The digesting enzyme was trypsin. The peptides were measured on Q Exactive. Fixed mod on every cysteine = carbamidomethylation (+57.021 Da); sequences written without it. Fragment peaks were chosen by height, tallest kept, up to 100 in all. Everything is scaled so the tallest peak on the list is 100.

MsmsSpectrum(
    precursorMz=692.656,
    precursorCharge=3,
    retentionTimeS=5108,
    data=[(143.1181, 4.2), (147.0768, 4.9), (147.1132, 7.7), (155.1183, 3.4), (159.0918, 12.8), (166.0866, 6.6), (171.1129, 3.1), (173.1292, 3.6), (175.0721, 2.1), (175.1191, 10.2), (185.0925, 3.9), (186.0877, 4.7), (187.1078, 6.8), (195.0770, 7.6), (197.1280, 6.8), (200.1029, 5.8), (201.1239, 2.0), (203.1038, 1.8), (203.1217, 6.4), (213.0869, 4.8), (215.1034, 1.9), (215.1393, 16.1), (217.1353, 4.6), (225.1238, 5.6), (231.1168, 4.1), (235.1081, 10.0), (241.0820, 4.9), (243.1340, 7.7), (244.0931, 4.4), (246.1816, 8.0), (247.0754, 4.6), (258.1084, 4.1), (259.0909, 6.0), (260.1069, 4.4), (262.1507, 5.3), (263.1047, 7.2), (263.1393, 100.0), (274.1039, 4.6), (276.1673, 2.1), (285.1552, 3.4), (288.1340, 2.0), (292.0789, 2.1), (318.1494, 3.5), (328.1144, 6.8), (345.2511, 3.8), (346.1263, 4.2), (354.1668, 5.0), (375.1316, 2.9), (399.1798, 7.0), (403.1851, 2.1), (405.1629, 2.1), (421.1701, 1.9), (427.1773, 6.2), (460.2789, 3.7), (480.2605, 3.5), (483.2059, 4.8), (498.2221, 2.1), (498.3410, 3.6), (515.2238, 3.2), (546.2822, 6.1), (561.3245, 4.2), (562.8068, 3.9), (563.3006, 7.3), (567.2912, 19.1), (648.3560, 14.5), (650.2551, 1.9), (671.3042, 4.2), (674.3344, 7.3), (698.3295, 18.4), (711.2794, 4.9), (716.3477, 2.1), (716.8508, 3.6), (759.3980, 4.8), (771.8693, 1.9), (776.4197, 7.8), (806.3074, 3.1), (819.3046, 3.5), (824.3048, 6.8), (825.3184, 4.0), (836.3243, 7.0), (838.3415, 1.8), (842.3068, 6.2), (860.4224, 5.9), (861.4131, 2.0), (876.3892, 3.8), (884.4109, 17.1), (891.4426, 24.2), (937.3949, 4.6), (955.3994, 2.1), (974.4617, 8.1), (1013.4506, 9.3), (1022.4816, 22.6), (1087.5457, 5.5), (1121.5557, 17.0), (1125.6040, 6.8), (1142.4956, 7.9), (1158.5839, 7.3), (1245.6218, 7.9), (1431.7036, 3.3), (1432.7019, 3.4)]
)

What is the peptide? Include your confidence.
SSFGTACMIVMDQSTDVVK 99%

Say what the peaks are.
a2+	147.0768
y1+	147.1132
y3++	173.1292
b2+	175.0721
y2+	246.1816
y3+	345.2511
internal MDQ	375.1316
internal STDV	403.1851
internal CMI	405.1629
y4+	460.2789
y5+	561.3245
y6+	648.3560
y12-H2O++	674.3344
b7+	711.2794
y7-NH3+	759.3980
y7+	776.4197
b8-H2O+	824.3048
y8+	891.4426
b9-H2O+	937.3949
b9+	955.3994
y9+	1022.4816
y10+	1121.5557